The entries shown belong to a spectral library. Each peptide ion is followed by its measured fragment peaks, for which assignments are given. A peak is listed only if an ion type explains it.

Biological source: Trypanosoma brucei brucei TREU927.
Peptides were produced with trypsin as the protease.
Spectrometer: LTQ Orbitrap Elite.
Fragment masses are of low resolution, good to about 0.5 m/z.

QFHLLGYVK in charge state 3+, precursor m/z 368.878
362.8, 100 (prec-18^3+)
466.3, 27 (y4)
311.3, 13 (b5-18^2+)
340.1, 8 (b6-18^2+ or b6-17^2+)
346.6, 8 (y6^2+)
409.3, 7 (y3)
579.4, 5 (y5)
246.2, 3 (y2)
467.3, 3 (y4 isotope)
580.3, 2 (y5 isotope)
Match confidence: 99%

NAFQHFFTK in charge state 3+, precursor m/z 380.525
477.9, 100 (y7^2+)
404.4, 16 (y6^2+)
513.4, 15 (y8^2+)
158.1, 10 (a2)
186.1, 9 (b2)
374.6, 5 (prec-18^3+)
340.3, 3 (y5^2+)
Match confidence: 99%

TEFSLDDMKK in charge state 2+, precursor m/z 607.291
492.4, 100 (y8^2+)
983.6, 92 (y8)
836.4, 67 (y7)
598.5, 58 (prec-18^2+)
984.5, 48 (y8 isotope)
231.0, 43 (b2)
203.1, 33 (a2)
636.4, 33 (y5)
521.3, 27 (y4)
749.4, 27 (y6)
837.6, 23 (y7 isotope)
406.4, 12 (y3)
808.4, 10 (b7)
378.1, 9 (b3)
578.4, 9 (b5)
750.5, 8 (y6 isotope)
965.4, 7 (y8-18)
693.4, 7 (b6)
275.2, 7 (y2)
637.5, 6 (y5 isotope)
966.6, 6 (y8-18 isotope)
Match confidence: 99%

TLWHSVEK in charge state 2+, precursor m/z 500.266
393.3, 100 (y6^2+)
785.4, 94 (y6)
187.1, 58 (a2)
786.4, 36 (y6 isotope)
599.4, 32 (y5)
491.2, 27 (prec-18^2+)
215.1, 17 (b2)
462.4, 15 (y4)
375.5, 10 (y3)
853.5, 10 (b7)
449.9, 8 (y7^2+)
600.4, 8 (y5 isotope)
159.1, 8 (imm W)
401.3, 6 (b3)
538.2, 6 (b4)
706.4, 5 (b6-18)
258.2, 4 (y2-18)
147.1, 4 (y1)
768.5, 3 (y6-17)
767.4, 3 (y6-18)
854.5, 2 (b7 isotope)
625.5, 2 (b5)
Match confidence: 99%

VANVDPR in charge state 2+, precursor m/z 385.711
272.1, 100 (y2)
499.2, 65 (b5)
600.3, 30 (y5)
171.0, 20 (b2)
285.1, 10 (b3)
356.2, 8 (a4)
175.1, 8 (y1)
143.1, 7 (a2)
486.3, 7 (y4)
482.2, 7 (b5-17)
367.1, 5 (b4-17)
500.3, 4 (b5 isotope)
671.3, 3 (y6)
257.0, 3 (a3)
601.3, 2 (y5 isotope)
471.3, 2 (a5)
Match confidence: 95%